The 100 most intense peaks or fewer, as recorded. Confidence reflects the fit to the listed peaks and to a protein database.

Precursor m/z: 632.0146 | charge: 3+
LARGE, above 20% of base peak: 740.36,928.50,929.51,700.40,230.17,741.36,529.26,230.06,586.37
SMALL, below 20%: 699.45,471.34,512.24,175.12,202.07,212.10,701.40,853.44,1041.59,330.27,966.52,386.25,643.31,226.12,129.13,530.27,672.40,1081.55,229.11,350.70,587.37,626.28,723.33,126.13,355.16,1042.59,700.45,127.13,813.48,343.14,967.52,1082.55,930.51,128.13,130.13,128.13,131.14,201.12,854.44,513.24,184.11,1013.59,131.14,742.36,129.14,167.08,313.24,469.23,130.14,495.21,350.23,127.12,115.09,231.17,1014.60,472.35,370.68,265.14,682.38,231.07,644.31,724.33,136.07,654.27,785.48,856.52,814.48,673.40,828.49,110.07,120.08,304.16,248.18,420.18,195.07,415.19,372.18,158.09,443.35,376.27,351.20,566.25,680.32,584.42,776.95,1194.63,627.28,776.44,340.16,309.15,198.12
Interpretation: (tmt)-ELK(succ)IDIIPNPQER, probability 90%
Mods: a TMT 6/10/11-plex tag on the N-terminus and succinylation on K3 | Calculated monoisotopic mass: 1893.0410 Da | Bonds covered: 9 of 12 | Order taken from the database: E1-K3, P10-Q11
Peak labels:
- y(1) +R, 175.12
- y(2) +E, 304.16
- y(4) +PQ, 529.26
- y(4)(2+), 265.14
- y(5) +N, 643.31
- y(6) +P, 740.36
- y(6)(2+), 370.68
- y(7) +I, 853.44
- y(8) +I, 966.52
- y(9) +D, 1081.55
- y(10) +I, 1194.63
- b(3) +(tmt)-ELK(succ), 700.40
- b(3)(2+), 350.70
- b(4) +I, 813.48
- b(5) +D, 928.50
- b(6) +I, 1041.59
- y(1)-17, 158.09
- y(3)-17, 415.19
- y(4)-17, 512.24
- y(5)-17, 626.28
- y(6)-17, 723.33
- b(3)-18, 682.38
- a(3), 672.40
- a(4), 785.48
- a(6), 1013.59
- int. PN-28, 184.11
- int. PQ-28, 198.12
- int. ID-28, 201.12
- int. PN, 212.10
- int. PQ, 226.12
- int. ID, 229.11
- int. PNP, 309.15
- int. NPQ, 340.16
- int. PQE, 355.16
- int. PNPQE, 566.25
- whole tag, 230.17
- reporter ion, 126.13
- reporter ion, 127.12
- reporter ion, 127.13
- reporter ion, 128.13
- reporter ion, 128.13
- reporter ion, 129.13
- reporter ion, 129.14
- reporter ion, 130.13
- reporter ion, 130.14
- reporter ion, 131.14
- reporter ion, 131.14
- whole tag iso1, 231.17
- b(3)(2+) iso1, 351.20
- y(4)-17 iso1, 513.24
- y(4) iso1, 530.27
- y(5)-17 iso1, 627.28
- y(5) iso1, 644.31
- a(3) iso1, 673.40
- b(3) iso1, 701.40
- y(6)-17 iso1, 724.33
- y(6) iso1, 741.36
- y(6) iso2, 742.36
- b(4) iso1, 814.48
- y(7) iso1, 854.44
- b(5) iso1, 929.51
- b(5) iso2, 930.51
- y(8) iso1, 967.52
- a(6) iso1, 1014.60
- b(6) iso1, 1042.59
- y(9) iso1, 1082.55

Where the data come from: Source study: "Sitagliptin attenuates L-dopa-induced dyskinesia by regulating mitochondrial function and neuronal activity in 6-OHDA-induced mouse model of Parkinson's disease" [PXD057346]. Organism of origin: Mus musculus. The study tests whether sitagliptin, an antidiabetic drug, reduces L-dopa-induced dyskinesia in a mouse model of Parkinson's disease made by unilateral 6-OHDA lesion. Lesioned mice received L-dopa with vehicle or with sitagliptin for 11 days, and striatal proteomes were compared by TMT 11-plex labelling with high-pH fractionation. Conditions of this sample: run type: fraction series; material: striatum; mixed conditions: vehicle + L-dopa and sitagliptin + L-dopa; fraction: fraction 07. Protein cleavage by trypsin. Fragmentation was carried out by HCD, with Orbitrap Exploris 240 as the instrument.